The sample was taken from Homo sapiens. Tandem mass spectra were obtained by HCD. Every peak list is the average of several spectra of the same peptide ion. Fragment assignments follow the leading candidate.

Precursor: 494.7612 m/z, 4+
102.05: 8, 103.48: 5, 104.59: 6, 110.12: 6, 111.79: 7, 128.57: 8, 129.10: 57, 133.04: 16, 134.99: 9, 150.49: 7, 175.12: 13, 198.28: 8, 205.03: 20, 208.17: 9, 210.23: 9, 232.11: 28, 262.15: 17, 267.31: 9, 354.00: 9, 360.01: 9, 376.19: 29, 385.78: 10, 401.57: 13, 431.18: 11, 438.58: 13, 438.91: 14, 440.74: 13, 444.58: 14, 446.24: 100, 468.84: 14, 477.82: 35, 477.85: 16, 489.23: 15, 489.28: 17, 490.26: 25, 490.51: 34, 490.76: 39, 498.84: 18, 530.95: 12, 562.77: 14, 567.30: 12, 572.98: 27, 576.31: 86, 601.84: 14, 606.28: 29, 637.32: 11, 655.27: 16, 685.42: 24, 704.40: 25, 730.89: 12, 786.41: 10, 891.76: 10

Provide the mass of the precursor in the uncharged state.
It comes to 1975.016 Da, via (m/z − 1.00728) × 4.

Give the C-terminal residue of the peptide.
Arginine, written R.

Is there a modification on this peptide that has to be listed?
Affirmative: carbamidomethylation on C1.

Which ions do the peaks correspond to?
{"102.05": "imm(E)", "133.04": "a1", "175.12": "y1", "232.11": "a2", "262.15": "y2", "376.19": "y3", "401.57": "y10+++", "444.58": "y11+++", "489.28": "y4", "490.26": "precursor-H2O++++", "490.51": "precursor-NH3++++", "490.76": "precursor-NH3++++ isotope", "572.98": "y14+++", "576.31": "y5", "601.84": "y10++", "704.40": "y6", "730.89": "y12++"}

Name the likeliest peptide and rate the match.
C[Carbamidomethyl]VKQEEKEQIKSLNSR, almost certain

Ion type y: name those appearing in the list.
y1, y2, y3, y4, y5, y6, y10, y11, y12 and y14.